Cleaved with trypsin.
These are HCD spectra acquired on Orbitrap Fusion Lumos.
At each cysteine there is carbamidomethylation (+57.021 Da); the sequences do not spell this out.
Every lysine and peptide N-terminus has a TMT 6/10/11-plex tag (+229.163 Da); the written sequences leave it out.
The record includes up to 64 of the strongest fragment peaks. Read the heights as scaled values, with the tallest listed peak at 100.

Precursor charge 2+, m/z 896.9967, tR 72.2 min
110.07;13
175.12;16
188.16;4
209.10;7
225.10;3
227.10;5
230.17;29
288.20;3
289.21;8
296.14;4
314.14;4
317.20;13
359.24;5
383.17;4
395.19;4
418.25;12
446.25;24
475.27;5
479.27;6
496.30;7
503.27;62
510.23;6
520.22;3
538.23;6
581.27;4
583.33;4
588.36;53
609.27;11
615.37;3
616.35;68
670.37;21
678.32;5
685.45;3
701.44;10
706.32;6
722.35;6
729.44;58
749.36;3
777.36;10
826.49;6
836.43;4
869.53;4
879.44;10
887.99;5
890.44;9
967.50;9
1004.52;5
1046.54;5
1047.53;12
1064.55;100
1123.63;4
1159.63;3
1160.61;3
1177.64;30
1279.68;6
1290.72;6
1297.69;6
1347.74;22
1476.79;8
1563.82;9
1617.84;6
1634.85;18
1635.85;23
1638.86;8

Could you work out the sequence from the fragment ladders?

The precursor at m/z 896.9967, charge 2+, has a neutral mass of 1791.979 Da.

Beginning at water plus a proton (19.018), read the y ions from the C-terminus:
y1 175.12: +156.10 = R
y2 288.20: +113.08 = L/I
y3 359.24: +71.04 = A
y4 496.30: +137.06 = H
y5 583.33: +87.03 = S
y6 670.37: +87.04 = S
y ion 967.50: +297.13 = a gap (residues unknown)
y ion 1064.55: +97.05 = P
y ion 1177.64: +113.09 = L/I
y ion 1290.72: +113.08 = L/I
y ion 1347.74: +57.02 = G
y ion 1476.79: +129.05 = E
Subtracting the last y ion from MH+: 316.20 = S with the terminal +229.16

The b series goes from the N-terminus, and its starting value is a proton (1.007):
b1 317.20: +316.19 = S with the terminal +229.16
b2 446.25: +129.05 = E
b3 503.27: +57.02 = G
b4 616.35: +113.08 = L/I
b5 729.44: +113.09 = L/I
b6 826.49: +97.05 = P
b ion 1123.63: +297.14 = a gap (residues unknown)
b ion 1297.69: +174.06 = perhaps S + S

Together the steps give SEGLLP[297.14 Da]SSHALR, with each open stretch written as its mass. I and L are not distinguished.

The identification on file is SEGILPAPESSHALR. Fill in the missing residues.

- APE: calculated 297.132, observed 297.14
Peptide mass: 1791.968 Da (calculated).

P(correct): 99%
Marked peaks: 175.12 [y1], 288.20 [y2], 359.24 [y3], 496.30 [y4], 583.33 [y5], 670.37 [y6], 967.50 [y9], 1064.55 [y10], 1177.64 [y11], 1290.72 [y12], 1347.74 [y13], 1476.79 [y14], 317.20 [b1], 446.25 [b2], 503.27 [b3], 616.35 [b4], 729.44 [b5], 826.49 [b6], 1123.63 [b9], 1297.69 [b11], 479.27 [y4-NH3], 879.44 [y8-NH3], 1046.54 [y10-H2O], 1047.53 [y10-NH3], 1159.63 [y11-H2O], 1160.61 [y11-NH3], 1279.68 [b11-H2O], 289.21 [a1], 418.25 [a2], 475.27 [a3], 588.36 [a4], 701.44 [a5], 887.99 [prec-H2O++], 209.10 [HA internal], 225.10 [SH internal], 227.10 [PE internal], 296.14 [SHA internal], 314.14 [PES internal], 383.17 [SSHA internal], 395.19 [PAPE internal], 538.23 [PESSH internal], 609.27 [PESSHA internal], 110.07 [Imm-H], 230.17 [tag ion]